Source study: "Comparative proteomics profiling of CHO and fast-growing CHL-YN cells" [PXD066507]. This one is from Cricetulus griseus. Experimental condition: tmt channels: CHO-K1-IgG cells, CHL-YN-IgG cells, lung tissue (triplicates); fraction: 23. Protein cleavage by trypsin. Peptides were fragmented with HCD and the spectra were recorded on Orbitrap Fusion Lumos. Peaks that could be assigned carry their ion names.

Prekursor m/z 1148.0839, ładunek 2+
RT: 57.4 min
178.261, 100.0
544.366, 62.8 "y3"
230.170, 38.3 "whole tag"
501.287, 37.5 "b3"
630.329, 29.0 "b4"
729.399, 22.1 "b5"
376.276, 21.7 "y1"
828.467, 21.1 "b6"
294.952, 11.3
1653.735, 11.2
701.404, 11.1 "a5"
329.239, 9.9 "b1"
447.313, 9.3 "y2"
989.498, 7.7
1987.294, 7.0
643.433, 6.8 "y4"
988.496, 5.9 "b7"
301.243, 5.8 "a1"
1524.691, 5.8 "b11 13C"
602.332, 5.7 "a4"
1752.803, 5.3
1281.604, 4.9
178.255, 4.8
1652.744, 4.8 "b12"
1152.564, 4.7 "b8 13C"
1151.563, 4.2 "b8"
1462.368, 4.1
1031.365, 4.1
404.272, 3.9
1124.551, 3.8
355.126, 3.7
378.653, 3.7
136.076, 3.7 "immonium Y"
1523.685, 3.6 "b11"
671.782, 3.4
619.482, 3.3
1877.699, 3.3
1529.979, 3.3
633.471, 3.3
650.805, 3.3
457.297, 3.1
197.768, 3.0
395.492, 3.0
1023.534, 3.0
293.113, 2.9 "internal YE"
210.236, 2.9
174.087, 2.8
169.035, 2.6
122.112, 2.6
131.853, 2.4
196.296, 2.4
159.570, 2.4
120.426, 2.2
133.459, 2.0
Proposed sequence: [+229.1629]-VGDEVVC[+57.0215]YEENEVPAK[+229.1629] - firm, 99%
Modifications: a TMT 6/10/11-plex tag on the N-terminus, carbamidomethylation on C7 and a TMT 6/10/11-plex tag on K16; Calculated monoisotopic mass: 2294.1506 Da; Stretches of unproven order: G2-D3, E9-N11